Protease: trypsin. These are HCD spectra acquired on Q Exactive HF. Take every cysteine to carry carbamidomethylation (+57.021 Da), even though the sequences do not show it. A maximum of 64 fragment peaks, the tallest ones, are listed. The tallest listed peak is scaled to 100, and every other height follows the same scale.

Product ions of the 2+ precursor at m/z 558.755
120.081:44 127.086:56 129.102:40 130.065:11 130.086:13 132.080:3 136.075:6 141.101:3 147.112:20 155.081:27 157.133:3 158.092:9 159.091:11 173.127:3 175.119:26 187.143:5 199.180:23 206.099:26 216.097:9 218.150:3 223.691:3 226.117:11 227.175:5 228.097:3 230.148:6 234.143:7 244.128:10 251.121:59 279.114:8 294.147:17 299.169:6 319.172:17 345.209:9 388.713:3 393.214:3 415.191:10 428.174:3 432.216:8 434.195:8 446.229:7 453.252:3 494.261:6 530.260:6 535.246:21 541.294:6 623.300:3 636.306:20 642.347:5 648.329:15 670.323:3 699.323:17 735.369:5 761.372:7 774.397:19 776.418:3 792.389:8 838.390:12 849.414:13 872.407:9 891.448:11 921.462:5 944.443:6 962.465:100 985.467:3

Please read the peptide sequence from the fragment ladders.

With a charge of 2+, the precursor at m/z 558.755 amounts to 1115.495 Da as a neutral molecule.

Take water plus a proton (19.018) as the start and read the y series from the C-terminus:
y1 147.112: +128.094 = K
y2 294.147: +147.035 = M(+15.99)
y3 393.214: +99.067 = V
y4 494.261: +101.047 = T
y5 623.300: +129.039 = E
y7 838.390: +215.090 = a gap (could be N + T, or Q + S, in either order)
y8 985.467: +147.077 = F
Spacing between the final y ion and MH+: 131.04 = M

Putting the steps together: MF[215.090 Da]ETVM(ox)K. This is not a full sequence.

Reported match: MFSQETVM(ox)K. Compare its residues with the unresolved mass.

215.090 Da is SQ, whose residues add up to 215.091.
The whole peptide comes to 1115.499 Da, against 1115.495 measured.

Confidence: 99%
Peak annotations:
* 251.12 = a2
* 120.08 = Imm-F
* 129.10 = y1-H2O
* 147.11 = y1
* 774.40 = y7-CH4SO
* 294.15 = y2
* 130.09 = y1-NH3
* 838.39 = y7
* 279.11 = b2
* 230.15 = y2-CH4SO
* 494.26 = y4
* 921.46 = y8-CH4SO
* 393.21 = y3
* 623.30 = y5
* 985.47 = y8